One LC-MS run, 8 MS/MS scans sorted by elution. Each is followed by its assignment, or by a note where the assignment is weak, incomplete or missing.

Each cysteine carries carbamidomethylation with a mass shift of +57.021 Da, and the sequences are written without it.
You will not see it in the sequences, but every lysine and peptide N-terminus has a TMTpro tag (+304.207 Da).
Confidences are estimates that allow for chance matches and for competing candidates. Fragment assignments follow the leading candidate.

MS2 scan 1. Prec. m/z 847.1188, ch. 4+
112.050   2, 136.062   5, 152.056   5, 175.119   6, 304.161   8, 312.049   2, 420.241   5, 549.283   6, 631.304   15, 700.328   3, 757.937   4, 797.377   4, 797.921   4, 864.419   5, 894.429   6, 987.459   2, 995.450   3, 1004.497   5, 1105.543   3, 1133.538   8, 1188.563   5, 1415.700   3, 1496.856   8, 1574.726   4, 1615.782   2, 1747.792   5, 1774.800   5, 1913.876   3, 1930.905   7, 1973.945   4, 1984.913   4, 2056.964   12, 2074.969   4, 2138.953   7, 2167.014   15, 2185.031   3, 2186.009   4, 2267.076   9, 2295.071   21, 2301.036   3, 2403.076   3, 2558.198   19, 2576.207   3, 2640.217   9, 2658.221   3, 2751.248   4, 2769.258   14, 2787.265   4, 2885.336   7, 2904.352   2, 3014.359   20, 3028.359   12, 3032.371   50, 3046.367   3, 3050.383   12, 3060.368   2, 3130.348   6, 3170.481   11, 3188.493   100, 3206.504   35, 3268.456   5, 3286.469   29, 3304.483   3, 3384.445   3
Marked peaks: 175.119 [y1 +R], 304.161 [y2 +E], 631.304 [y5 +PTE], 420.241 [b1 +D], 549.283 [b2 +E], 1004.497 [b6], 1133.538 [b7 +E], 1574.726 [b11], 1774.800 [b13 +AE], 1930.905 [b14 +R], 797.377 [y7-H3PO4], 894.429 [y8-H3PO4], 1913.876 [b14-NH3], 1984.913 [b15-NH3], 1105.543 [a7]
Top hit: DEPSRDEPSQEAERAPS(+79.97)QPPS(+79.97)PTEER - 0.99
Calculated mass: 3384.4469 Da | Order not fixed by the main ion series: P3-D6, P8-E11, A12-E13, A15-S21, P22-E24

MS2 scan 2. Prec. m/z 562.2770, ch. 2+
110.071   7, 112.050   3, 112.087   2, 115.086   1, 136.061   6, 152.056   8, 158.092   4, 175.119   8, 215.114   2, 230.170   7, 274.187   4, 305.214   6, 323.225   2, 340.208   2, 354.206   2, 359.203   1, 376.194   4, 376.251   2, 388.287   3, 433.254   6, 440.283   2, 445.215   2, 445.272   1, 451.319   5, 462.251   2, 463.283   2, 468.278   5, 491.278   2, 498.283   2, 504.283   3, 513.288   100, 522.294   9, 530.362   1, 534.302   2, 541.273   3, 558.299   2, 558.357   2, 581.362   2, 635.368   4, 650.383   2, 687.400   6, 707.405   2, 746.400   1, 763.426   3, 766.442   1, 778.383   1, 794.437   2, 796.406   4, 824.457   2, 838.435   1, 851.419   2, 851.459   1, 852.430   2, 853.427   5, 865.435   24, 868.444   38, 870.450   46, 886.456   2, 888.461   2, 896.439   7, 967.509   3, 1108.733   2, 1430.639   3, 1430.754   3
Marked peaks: 175.119 [y1 +R], 376.194 [y4 +GSG], 468.278 [b1 +Y], 581.362 [b2 +L], 158.092 [y1-NH3], 215.114 [y2-NH3], 445.215 [y5-H3PO4], 558.299 [y6-H3PO4], 650.383 [b3-H3PO4], 707.405 [b4-H3PO4], 794.437 [b5-H3PO4], 851.459 [b6-H3PO4], 440.283 [a1], 513.288 [parent-H3PO4++], 112.087 [immonium R-NH3], 305.214 [intact tag]
Top hit: YLS(+79.97)GSGR - 0.99
Calculated mass: 1122.5395 Da | Order not fixed by the main ion series: G4-G6

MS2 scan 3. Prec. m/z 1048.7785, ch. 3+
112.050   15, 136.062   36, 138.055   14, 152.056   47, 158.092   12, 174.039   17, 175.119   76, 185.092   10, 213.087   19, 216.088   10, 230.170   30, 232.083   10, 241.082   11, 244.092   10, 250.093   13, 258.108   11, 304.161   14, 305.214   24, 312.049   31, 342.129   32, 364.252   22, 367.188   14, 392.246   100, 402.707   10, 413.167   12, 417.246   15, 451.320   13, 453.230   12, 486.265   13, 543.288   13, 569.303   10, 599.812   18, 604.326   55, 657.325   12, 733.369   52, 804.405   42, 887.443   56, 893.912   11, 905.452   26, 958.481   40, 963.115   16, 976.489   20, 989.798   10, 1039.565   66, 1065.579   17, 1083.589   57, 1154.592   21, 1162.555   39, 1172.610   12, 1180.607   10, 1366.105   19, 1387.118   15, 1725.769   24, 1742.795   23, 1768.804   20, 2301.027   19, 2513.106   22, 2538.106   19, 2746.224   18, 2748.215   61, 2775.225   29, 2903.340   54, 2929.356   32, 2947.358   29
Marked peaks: 175.119 [y1 +R], 304.161 [y2 +E], 417.246 [y3 +L], 392.246 [b1 +S], 604.326 [b3 +PD], 733.369 [b4 +E], 804.405 [b5 +A], 905.452 [b6 +T], 976.489 [b7 +A], 1162.555 [b9 +AD], 158.092 [y1-NH3], 486.265 [y4-H3PO4], 887.443 [b6-H2O], 958.481 [b7-H2O], 364.252 [a1], 258.108 [internal-AAD], 342.129 [internal-PDE], 413.167 [internal-PDEA], 305.214 [intact tag]
Top hit: SPDEATAADQESEDDLSAS(+79.97)RTS(+79.97)LER - 0.30; alternatively SPDEATAADQESEDDLS(+79.97)ASRTS(+79.97)LER - 0.15; alternatively SPDEATAADQES(+79.97)EDDLSASRTS(+79.97)LER - 0.15; alternatively SPDEATAADQESEDDLSASRT(+79.97)S(+79.97)LER - 0.15
Localization is not certain.

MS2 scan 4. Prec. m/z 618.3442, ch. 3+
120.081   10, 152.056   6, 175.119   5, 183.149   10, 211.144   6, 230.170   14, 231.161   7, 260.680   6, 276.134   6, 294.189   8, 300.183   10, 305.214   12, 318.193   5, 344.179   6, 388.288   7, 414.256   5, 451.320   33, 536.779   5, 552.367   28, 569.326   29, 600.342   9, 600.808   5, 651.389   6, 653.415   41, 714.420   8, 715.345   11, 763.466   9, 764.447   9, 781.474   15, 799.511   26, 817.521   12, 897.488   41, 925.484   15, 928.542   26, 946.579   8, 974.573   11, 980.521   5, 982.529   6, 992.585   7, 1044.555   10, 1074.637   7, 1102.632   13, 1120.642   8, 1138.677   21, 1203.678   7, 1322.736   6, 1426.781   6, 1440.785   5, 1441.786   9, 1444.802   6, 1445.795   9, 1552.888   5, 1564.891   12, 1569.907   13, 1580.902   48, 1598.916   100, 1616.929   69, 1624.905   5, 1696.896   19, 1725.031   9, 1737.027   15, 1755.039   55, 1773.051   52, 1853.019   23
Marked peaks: 451.320 [y1 +K], 552.367 [y2 +T], 653.415 [y3 +T], 781.474 [y4 +Q], 928.542 [y5 +F], 1138.677 [y7 +PI], 231.161 [b1++ +R], 715.345 [b3 +SS(+79.97)], 925.484 [b5 +PI], 536.779 [b6++ +F], 600.808 [b7++ +Q], 763.466 [y4-H2O], 764.447 [y4-NH3], 714.420 [b4-H3PO4], 414.256 [b5-H3PO4++], 974.573 [b6-H3PO4], 1102.632 [b7-H3PO4], 1203.678 [b8-H3PO4], 897.488 [a5], 1853.019 [parent], 120.081 [immonium F], 305.214 [intact tag]
Top hit: RSS(+79.97)PIFQTTK - 0.85; alternatively RS(+79.97)SPIFQTTK - 0.15
Localization is not certain.
Calculated mass: 1852.0105 Da | Order not fixed by the main ion series: S2-S3, P4-I5

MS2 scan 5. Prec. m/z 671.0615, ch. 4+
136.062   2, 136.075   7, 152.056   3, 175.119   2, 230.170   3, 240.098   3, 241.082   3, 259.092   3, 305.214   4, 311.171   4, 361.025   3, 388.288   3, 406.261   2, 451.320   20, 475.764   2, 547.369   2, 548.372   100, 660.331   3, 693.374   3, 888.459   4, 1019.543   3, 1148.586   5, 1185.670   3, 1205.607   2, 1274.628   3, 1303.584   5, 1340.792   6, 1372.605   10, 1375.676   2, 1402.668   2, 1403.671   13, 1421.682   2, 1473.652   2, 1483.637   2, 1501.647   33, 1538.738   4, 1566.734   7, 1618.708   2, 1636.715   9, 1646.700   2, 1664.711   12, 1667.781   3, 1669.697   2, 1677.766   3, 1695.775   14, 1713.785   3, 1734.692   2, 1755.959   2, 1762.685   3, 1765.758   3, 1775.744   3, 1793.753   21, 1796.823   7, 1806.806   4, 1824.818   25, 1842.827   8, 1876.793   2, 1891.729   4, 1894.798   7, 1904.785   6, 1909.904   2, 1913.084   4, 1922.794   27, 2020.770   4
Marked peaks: 451.320 [y1 +K], 548.372 [y2 +P], 406.261 [b1 +T], 693.374 [b4 +ASE], 475.764 [b6++ +TR], 1303.584 [b9 +S(+79.97)EG], 1762.685 [b12 +S(+79.97)EY], 1891.729 [b13 +E], 2020.770 [b14 +E], 1019.543 [b7-H3PO4], 1148.586 [b8-H3PO4], 1205.607 [b9-H3PO4], 1372.605 [b10-H3PO4], 1501.647 [b11-H3PO4], 1664.711 [b12-H3PO4], 1793.753 [b13-H3PO4], 1922.794 [b14-H3PO4], 1734.692 [a12], 241.082 [internal-EE-H2O], 259.092 [internal-EE], 136.075 [immonium Y], 305.214 [intact tag]
Top hit: TASETRS(+79.97)EGS(+79.97)EYEEIPK - 0.90
Calculated mass: 2680.2167 Da | Order not fixed by the main ion series: A2-E4, T5-R6, S7-G9, S10-Y12

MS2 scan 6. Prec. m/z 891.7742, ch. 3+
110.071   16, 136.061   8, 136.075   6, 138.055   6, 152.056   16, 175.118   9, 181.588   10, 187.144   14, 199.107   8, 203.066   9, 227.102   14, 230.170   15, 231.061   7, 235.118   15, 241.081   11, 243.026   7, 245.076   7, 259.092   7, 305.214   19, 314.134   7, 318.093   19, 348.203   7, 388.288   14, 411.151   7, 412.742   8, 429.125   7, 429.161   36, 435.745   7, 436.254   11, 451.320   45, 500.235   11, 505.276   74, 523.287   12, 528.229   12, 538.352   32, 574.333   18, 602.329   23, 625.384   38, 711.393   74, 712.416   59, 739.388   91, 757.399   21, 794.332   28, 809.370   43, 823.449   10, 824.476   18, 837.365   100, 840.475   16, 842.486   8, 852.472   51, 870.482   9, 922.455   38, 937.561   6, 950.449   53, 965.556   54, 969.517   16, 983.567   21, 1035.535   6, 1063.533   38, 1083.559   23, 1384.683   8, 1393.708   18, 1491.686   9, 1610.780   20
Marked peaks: 451.320 [y1 +K], 538.352 [y2 +S], 625.384 [y3 +S], 712.416 [y4 +S], 840.475 [y5 +Q], 969.517 [y6 +E], 1083.559 [y7 +N], 1384.683 [y10 +SDV], 1610.780 [y12 +PE], 436.254 [b1 +M], 837.365 [b4 +S(+79.97)PH], 950.449 [b5 +L], 1063.533 [b6 +L], 1491.686 [b10], 823.449 [y5-NH3], 505.276 [b2-H3PO4], 602.329 [b3-H3PO4], 739.388 [b4-H3PO4], 852.472 [b5-H3PO4], 965.556 [b6-H3PO4], 1393.708 [b10-H3PO4], 809.370 [a4], 922.455 [a5], 1035.535 [a6], 199.107 [internal-PE-CO], 203.066 [internal-SD], 227.102 [internal-PE], 235.118 [internal-PH], 314.134 [internal-PES], 348.203 [internal-PHL], 429.161 [internal-PESD], 528.229 [internal-PESDV], 110.071 [immonium H], 305.214 [intact tag]
Top hit: MS(+79.97)PHLLPESDVNEQSSSK - 0.99
Calculated mass: 2672.3014 Da | Order not fixed by the main ion series: S2-H4, P7-E8, S9-D10

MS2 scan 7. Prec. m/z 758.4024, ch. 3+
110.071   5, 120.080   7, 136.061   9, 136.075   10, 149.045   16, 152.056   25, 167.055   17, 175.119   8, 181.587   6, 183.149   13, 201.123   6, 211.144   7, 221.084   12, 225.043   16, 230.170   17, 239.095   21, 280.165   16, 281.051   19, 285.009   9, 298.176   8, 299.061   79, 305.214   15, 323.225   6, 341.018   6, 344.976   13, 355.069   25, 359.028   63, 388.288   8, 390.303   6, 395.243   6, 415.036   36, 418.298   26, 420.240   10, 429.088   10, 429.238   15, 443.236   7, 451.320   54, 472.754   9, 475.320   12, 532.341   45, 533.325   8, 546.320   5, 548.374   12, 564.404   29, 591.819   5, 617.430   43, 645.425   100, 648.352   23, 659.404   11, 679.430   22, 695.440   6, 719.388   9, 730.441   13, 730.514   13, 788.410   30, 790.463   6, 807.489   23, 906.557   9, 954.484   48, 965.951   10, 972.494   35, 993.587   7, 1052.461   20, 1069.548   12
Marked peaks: 451.320 [y1 +K], 564.404 [y2 +L], 679.430 [y3 +D], 807.489 [y4 +Q], 906.557 [y5 +V], 993.587 [y6 +S], 420.240 [b1 +D], 533.325 [b2 +I], 648.352 [b3 +D], 719.388 [b4 +A], 790.463 [y4-NH3], 395.243 [y4-H2O++], 788.410 [b5-H3PO4], 972.494 [b7-H3PO4], 1052.461 [b7-H2O], 1069.548 [b8-H3PO4], 280.165 [internal-SPL-H2O], 298.176 [internal-SPL], 305.214 [intact tag]
Top hit: DIDAS(+79.97)PSPLSVQDLK - 0.98
Calculated mass: 2272.1849 Da | Order not fixed by the main ion series: S5-L9

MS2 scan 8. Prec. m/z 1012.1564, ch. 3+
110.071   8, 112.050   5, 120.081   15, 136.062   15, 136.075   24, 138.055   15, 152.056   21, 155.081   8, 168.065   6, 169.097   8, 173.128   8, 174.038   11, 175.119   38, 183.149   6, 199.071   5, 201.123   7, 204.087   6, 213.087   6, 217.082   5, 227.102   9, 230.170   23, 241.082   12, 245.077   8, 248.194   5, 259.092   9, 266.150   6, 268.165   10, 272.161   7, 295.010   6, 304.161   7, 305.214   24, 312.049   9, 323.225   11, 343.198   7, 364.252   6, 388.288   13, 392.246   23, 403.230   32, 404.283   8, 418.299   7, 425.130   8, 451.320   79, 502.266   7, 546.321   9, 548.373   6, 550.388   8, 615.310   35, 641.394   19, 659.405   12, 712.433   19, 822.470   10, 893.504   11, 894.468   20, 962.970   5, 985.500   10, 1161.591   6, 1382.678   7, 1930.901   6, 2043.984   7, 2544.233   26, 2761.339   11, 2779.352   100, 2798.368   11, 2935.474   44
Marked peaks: 175.119 [y1 +R], 304.161 [y2 +E], 403.230 [y3 +V], 615.310 [y5 +PD], 392.246 [b1 +S], 546.321 [b3 +PG], 659.405 [b4 +L], 822.470 [b5 +Y], 893.504 [b6 +A], 894.468 [y8-H3PO4], 1930.901 [y16-H3PO4], 2043.984 [y17-H3PO4], 641.394 [b4-H2O], 1161.591 [b18-H3PO4++], 364.252 [a1], 268.165 [internal-PGL], 502.266 [internal-PGLYA], 136.075 [immonium Y], 305.214 [intact tag]
Top hit: SPGLYAIGYEECIERPLS(+79.97)PDVER - 0.99
Calculated mass: 3033.4479 Da | Order not fixed by the main ion series: P2-G3, I7-S18, P19-D20

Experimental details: The biological source of the sample is Mus musculus. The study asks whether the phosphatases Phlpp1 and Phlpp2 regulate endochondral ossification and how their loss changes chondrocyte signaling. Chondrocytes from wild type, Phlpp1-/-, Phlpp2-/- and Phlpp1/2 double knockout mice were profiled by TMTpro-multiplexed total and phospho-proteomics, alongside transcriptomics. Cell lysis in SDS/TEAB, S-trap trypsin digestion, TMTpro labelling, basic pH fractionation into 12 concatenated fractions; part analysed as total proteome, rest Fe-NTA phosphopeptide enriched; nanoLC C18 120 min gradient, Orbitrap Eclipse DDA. Sample details: material: chondrocytes; extract: phosphopeptide enriched (Fe-NTA); fraction: 06. The digestion used trypsin.